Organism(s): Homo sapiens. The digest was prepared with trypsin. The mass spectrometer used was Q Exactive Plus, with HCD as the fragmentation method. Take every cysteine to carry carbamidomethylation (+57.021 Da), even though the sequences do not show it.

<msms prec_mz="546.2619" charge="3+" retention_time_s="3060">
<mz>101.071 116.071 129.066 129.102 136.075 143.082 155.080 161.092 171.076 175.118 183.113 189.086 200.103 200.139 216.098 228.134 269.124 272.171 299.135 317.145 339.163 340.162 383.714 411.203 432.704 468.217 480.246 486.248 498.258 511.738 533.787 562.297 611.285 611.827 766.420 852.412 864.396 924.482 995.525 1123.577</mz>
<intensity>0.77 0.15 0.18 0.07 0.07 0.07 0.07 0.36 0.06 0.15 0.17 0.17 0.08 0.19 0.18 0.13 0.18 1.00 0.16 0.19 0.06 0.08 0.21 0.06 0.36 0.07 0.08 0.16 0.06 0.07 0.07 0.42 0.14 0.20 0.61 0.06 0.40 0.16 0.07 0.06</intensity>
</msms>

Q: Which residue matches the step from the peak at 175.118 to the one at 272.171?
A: Peak-to-peak difference 97.053; matches proline (P), residue mass 97.053.

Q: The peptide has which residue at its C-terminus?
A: Arginine, i.e. R.

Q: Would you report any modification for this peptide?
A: Yes. Modification(s): phosphorylation on S14.

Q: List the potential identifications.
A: TSQVGAASAPAKES[+79.9663]PR
How sure: very high

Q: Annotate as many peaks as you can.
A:
m/z 101.071: Q immonium
m/z 129.066: internal GA
m/z 143.082: internal AA
m/z 161.092: a2
m/z 171.076: b2-H2O
m/z 175.118: y1
m/z 189.086: b2
m/z 200.103: internal GAA
m/z 200.139: internal AK
m/z 216.098: internal SQ
m/z 228.134: internal QV
m/z 272.171: y2
m/z 299.135: b3-H2O
m/z 317.145: b3
m/z 383.714: y7-H3PO4^2+
m/z 432.704: y7^2+
m/z 468.217: y8^2+
m/z 511.738: y9^2+
m/z 533.787: y11-H3PO4^2+
m/z 562.297: y12-H3PO4^2+
m/z 611.285: y12^2+
m/z 611.827: y13-H3PO4^2+
m/z 766.420: y7-H3PO4
m/z 852.412: b10-H2O
m/z 864.396: y7
m/z 924.482: y9-H3PO4
m/z 995.525: y10-H3PO4
m/z 1123.577: y12-H3PO4

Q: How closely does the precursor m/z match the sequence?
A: Taking 546.2612 as the calculated m/z, the error equals +1.3 ppm.

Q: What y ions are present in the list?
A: y1, y2, y7, y8, y9 and y12.